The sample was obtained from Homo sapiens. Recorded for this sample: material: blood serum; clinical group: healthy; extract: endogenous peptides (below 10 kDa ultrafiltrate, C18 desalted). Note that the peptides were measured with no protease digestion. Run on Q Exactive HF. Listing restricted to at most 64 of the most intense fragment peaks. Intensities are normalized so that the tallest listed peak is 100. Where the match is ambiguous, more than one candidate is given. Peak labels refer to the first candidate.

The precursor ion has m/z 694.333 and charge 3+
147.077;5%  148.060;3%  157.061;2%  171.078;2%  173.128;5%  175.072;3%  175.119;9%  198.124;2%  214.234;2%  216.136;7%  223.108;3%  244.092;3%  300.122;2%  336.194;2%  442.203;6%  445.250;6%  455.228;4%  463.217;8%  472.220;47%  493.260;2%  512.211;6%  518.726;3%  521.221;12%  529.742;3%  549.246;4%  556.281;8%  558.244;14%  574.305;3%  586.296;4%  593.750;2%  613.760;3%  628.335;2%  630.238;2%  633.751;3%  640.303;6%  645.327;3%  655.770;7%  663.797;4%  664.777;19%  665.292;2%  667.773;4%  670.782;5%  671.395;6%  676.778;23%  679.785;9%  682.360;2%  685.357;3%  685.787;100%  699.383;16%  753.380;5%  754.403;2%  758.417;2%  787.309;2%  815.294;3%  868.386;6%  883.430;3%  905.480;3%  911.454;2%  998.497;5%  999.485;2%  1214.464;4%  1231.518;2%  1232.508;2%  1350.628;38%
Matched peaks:
148.060,y1
173.128,a2
455.228,y4
586.296,b5
640.303,y6
682.360,b6-NH3
699.383,b6
753.380,y7
883.430,y16^2
998.497,b9
ID: SLDRNLPSDSQDLGQHGLE, probability 0.90
Chemical formula: C85H137N27O34
Calculated monoisotopic mass: 2079.9821 Da
Cleavages seen: 8 of 18
Protein match: Serglycin (SRGN, P10124)
Residues: 135-153